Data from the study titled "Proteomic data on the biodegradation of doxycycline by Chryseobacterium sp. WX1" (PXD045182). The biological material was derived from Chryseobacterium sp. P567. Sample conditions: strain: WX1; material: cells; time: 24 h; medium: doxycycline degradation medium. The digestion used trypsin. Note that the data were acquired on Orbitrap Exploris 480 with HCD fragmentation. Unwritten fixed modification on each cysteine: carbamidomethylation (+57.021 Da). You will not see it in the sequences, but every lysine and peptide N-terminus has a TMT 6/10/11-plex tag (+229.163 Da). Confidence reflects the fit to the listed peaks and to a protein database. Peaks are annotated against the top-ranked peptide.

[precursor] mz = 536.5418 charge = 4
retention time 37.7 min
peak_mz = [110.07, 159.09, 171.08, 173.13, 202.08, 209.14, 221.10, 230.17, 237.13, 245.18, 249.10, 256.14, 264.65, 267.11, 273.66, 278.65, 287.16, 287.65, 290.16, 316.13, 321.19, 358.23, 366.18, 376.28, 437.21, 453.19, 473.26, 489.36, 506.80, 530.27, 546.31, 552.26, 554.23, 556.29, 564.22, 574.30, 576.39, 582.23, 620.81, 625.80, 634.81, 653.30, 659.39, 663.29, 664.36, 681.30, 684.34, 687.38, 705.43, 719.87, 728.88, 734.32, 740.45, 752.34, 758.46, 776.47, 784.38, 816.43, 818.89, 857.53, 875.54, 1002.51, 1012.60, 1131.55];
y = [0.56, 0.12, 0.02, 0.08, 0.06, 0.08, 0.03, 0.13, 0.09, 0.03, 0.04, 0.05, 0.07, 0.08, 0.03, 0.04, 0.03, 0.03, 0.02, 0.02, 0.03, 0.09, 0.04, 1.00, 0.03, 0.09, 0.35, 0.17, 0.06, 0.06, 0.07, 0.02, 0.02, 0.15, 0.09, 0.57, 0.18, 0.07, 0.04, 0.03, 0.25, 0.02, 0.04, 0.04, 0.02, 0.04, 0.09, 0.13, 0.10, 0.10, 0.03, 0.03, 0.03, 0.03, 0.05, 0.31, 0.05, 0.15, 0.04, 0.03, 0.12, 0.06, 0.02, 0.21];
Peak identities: y1 +K 376.28, y2 +L 489.36, y2++ 245.18, y3 +S 576.39, y4 +E 705.43, y5 +A 776.47, y6 +V 875.54, y7 +H 1012.60, y7++ 506.80, y9++ +WE 664.36, y10++ +E 728.88, b1 +Q 358.23, b2 +D 473.26, b3 +T 574.30, b4 +I 687.38, b5 +E 816.43, b6 +W 1002.51, b7 +E 1131.55, b8++ +H 634.81, b9++ +V 684.34, b10++ +A 719.87, b11++ +E 784.38, y5-H2O 758.46, y6-H2O 857.53, b3-H2O 556.29, b8-H2O++ 625.80, b12-H2O++ 818.89, a3 546.31, a4 659.39, internal HV-CO 209.14, internal HV 237.13, internal EH-H2O 249.10, internal EH 267.11, internal EW 316.13, internal EHV 366.18, internal EHVA 437.21, internal WEH 453.19, internal WEHV 552.26, internal EWEH 582.23, imm H 110.07, imm W 159.09, tag ion 230.17
Ranking:
* QDTIEWEHVAESLK	confident, 99%
Modified residues: only the fixed ones
Chemical formula: C90[13C]8H153N21[15N]2O30
Error: +0.8 ppm
Bonds covered: 13 of 13
Protein match: NifU family protein (EU348_05985, A0A411DK67)
Order not fixed by the main ion series: none